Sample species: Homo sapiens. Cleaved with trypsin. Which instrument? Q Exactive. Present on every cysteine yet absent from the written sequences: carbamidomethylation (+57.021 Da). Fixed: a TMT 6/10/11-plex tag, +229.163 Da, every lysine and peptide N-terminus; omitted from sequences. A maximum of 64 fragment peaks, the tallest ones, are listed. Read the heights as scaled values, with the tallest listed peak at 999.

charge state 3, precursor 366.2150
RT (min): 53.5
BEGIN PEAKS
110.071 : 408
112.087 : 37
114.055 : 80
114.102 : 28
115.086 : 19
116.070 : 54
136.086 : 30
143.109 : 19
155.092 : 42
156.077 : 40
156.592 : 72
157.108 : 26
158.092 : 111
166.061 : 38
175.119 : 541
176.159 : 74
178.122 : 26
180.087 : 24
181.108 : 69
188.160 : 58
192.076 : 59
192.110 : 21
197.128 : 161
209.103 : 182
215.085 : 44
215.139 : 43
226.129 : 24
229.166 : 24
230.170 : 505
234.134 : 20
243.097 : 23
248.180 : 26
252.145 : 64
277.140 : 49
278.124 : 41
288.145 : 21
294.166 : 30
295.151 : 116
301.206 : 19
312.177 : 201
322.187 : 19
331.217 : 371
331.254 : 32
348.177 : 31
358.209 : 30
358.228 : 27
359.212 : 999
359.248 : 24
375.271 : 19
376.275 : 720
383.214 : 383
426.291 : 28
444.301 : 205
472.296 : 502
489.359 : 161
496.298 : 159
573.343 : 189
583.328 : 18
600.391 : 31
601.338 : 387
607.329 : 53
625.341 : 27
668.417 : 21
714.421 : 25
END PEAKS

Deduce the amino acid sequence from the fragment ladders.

The neutral mass of the precursor (m/z 366.2150, 3+) is 1095.623 Da.

y ions read from the C-terminal end; the starting point is water plus a proton (19.018):
y1 175.119: +156.101 = R
y2 312.177: +137.058 = H
y3 383.214: +71.037 = A
y4 496.298: +113.084 = L/I
y5 625.341: +129.043 = E
Beyond the last y ion, up to the whole peptide (MH+): 471.29 = a gap, perhaps E + L/I, after taking off the terminal +229.16

b ladder, read from the N-terminal end, beginning with a proton (1.007):
b1 359.212: +358.205 = E with the terminal +229.16
b2 472.296: +113.084 = L/I
b3 601.338: +129.042 = E
b4 714.421: +113.083 = L/I
Subtracting water and the last b ion from MH+: 364.20 = a stretch of undetermined residues

The matched peptide is ELELAHR, calculated mass 1095.624 Da. The steps do not tell L from I, so the letters chosen there are not shown by the ladders.

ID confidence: 99%
Peak labels: 175.119 -> y(1), 312.177 -> y(2), 156.592 -> y(2)²⁺, 383.214 -> y(3), 192.110 -> y(3)²⁺, 496.298 -> y(4), 625.341 -> y(5), 359.212 -> b(1), 472.296 -> b(2), 601.338 -> b(3), 714.421 -> b(4), 157.108 -> y(1)-H2O, 158.092 -> y(1)-NH3, 294.166 -> y(2)-H2O, 295.151 -> y(2)-NH3, 607.329 -> y(5)-H2O, 583.328 -> b(3)-H2O, 331.217 -> a(1), 444.301 -> a(2), 573.343 -> a(3), 181.108 -> int AH-CO, 209.103 -> int AH, 322.187 -> int LAH, 110.071 -> imm. H, 112.087 -> imm. R-NH3, 230.170 -> tag ion